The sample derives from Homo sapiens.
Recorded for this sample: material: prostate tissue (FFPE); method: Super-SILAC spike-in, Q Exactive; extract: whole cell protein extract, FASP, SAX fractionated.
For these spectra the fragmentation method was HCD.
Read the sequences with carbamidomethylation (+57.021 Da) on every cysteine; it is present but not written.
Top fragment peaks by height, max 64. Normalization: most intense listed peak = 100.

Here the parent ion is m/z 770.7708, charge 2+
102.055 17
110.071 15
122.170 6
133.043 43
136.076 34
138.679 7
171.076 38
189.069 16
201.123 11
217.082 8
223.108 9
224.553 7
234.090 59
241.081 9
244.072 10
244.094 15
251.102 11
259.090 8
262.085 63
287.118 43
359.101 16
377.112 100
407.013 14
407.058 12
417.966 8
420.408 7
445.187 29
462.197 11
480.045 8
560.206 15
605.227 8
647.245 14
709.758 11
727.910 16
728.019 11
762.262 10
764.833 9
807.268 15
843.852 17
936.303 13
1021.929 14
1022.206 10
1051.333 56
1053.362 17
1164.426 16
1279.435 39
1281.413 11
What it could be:
#1 CTDLDECSN(+0.98)GTHM, probability 99%
Modifications: deamidation on N9
Mass error: -0.4 ppm
Intensity explained: 63%
Bond coverage: 9 of 12
Residues whose order the peaks leave open: C1-T2, G10-T11, H12-M13
Assigned peaks:
102.055 17 imm. E
110.071 15 imm. H
122.170 6 ?
133.043 43 a1
136.076 34 ?
138.679 7 ?
171.076 38 ?
189.069 16 ?
201.123 11 ?
217.082 8 int TD
223.108 9 ?
224.553 7 ?
234.090 59 a2
241.081 9 ?
244.072 10 b2-H2O
244.094 15 ?
251.102 11 ?
259.090 8 ?
262.085 63 b2
287.118 43 y2
359.101 16 b3-H2O
377.112 100 b3
407.013 14 ?
407.058 12 ?
417.966 8 ?
420.408 7 ?
445.187 29 y4
462.197 11 ?
480.045 8 ?
560.206 15 y5
605.227 8 b5
647.245 14 y6
709.758 11 ?
727.910 16 ?
728.019 11 ?
762.262 10 parent-NH3++
764.833 9 ?
807.268 15 y7
843.852 17 ?
936.303 13 y8
1021.929 14 ?
1022.206 10 ?
1051.333 56 y9
1053.362 17 ?
1164.426 16 y10
1279.435 39 y11
1281.413 11 ?